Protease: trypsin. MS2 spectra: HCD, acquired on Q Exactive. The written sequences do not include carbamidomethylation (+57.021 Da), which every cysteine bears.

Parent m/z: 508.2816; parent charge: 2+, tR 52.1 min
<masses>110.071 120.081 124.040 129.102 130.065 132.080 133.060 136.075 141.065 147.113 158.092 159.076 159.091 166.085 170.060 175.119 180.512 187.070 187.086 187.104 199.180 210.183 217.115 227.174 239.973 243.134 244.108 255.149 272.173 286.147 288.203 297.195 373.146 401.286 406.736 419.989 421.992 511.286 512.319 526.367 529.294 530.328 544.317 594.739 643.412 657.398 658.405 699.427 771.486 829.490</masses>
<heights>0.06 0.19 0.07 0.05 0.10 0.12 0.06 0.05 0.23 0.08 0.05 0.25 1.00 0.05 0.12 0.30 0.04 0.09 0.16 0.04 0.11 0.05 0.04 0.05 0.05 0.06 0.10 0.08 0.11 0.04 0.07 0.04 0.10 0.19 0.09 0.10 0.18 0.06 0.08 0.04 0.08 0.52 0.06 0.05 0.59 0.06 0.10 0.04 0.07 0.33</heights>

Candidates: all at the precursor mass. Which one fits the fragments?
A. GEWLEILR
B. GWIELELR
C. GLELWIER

Answer: A
Count of matched b and y ions: 8 for A, 4 for B and 1 for C.

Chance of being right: 99%
Interpreted peaks: 158.092 is y(1)-NH3; 159.076 is a(2); 159.091 is Imm-W; 175.119 is y(1); 187.070 is b(2); 199.180 is internal IL-CO; 227.174 is internal IL; 243.134 is internal LE; 288.203 is y(2); 373.146 is b(3); 401.286 is y(3); 406.736 is y(6)-NH3²⁺; 512.319 is y(4)-H2O; 530.328 is y(4); 643.412 is y(5); 829.490 is y(6)